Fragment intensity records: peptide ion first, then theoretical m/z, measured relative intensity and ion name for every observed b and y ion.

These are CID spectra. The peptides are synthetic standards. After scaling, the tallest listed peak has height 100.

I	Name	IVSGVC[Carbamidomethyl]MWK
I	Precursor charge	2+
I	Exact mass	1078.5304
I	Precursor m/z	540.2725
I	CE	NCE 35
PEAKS
213.160  17 "b(2)"
300.192  2 "b(3)"
312.635  2 "y(4)^2"
333.192  2 "y(2)"
357.213  2 "b(4)"
434.196  6 "y(7)^2"
456.282  3 "b(5)"
464.233  1 "y(3)"
483.730  4 "y(8)^2"
624.263  6 "y(4)"
723.332  2 "y(5)"
747.353  2 "b(7)"
780.353  6 "y(6)"
867.385  100 "y(7)"
933.432  4 "b(8)"
966.454  2 "y(8)"

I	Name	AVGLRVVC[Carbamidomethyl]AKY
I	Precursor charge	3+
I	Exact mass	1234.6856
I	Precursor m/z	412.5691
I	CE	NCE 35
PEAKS
171.113  10 "b(2)"
504.787  2 "y(8)^2"
533.297  100 "y(9)^2"
541.244  1 "y(4)"
582.832  2 "y(10)^2"

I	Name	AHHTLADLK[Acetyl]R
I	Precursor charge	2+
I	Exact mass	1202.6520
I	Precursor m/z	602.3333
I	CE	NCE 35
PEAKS
175.119  3 "y(1)"
209.103  55 "b(2)"
345.224  8 "y(2)"
346.162  24 "b(3)"
430.225  7 "b(8)^2"
447.210  13 "b(4)"
458.309  35 "y(3)"
498.285  95 "y(8)^2"
515.277  4 "b(9)^2"
560.294  22 "b(5)"
566.815  29 "y(9)^2"
573.336  23 "y(4)"
631.331  14 "b(6)"
644.373  41 "y(5)"
746.358  20 "b(7)"
757.457  34 "y(6)"
858.504  77 "y(7)"
859.442  55 "b(8)"
995.563  100 "y(8)"
1029.548  8 "b(9)"